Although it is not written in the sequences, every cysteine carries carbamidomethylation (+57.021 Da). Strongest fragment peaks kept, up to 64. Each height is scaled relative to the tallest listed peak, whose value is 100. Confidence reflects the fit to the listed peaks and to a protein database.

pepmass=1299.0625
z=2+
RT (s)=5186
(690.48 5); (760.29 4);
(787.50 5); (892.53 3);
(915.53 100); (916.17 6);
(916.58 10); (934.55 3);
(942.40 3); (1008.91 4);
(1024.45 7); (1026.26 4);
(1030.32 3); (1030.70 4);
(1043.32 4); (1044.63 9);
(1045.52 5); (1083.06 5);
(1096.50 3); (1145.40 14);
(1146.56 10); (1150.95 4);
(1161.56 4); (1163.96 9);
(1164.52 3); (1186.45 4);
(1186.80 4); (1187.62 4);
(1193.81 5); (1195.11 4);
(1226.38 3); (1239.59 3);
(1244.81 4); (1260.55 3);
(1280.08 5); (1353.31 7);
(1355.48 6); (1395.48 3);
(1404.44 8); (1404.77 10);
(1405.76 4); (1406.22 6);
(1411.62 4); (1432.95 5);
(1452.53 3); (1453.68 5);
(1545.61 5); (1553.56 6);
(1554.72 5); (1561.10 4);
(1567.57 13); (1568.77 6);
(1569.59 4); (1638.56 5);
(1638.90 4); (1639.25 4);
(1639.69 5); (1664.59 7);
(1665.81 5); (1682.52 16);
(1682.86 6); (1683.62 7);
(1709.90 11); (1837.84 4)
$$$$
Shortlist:
1. MCEEPLQAAYCVTEPGAGSDVGGAK (0.90)
Modified residues: only the fixed ones; Molecular formula: C107H169N29O40S3; Theoretical neutral mass: 2596.1244 Da; Precursor error: -5.4 ppm; Intensity explained: 53%; Backbone bonds with an ion: 8 of 24; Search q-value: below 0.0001; Source protein: Medium-chain specific acyl-CoA dehydrogenase, mitochondrial (AB1Y20_004922, A0AB34J0A0); Organism: Prymnesium parvum
Annotated peaks:
y8: 690.48
b6: 760.29
y11: 915.53
b8-NH3: 942.40
b9: 1030.32
y12: 1044.63
y12 M+1: 1045.52
y13: 1145.40
y13 M+1: 1146.56
y15: 1404.77
y15 M+1: 1405.76
b12: 1452.53
b13: 1553.56
b13 M+1: 1554.72
y16: 1567.57
y16 M+1: 1568.77
b14-H2O: 1664.59
b14: 1682.52
y18: 1709.90
y19: 1837.84

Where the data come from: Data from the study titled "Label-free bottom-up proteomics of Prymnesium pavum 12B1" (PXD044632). The sample material stems from Prymnesium parvum. Conditions of this sample: strain: 12B1; material: lyophilized cell pellet; extract: tryptic peptides (urea/SDS lysate). The sample was digested using trypsin. Spectra were acquired by CID fragmentation; the instrument was Orbitrap Fusion. Fragments were measured at unit resolution, so match them within 0.5 m/z.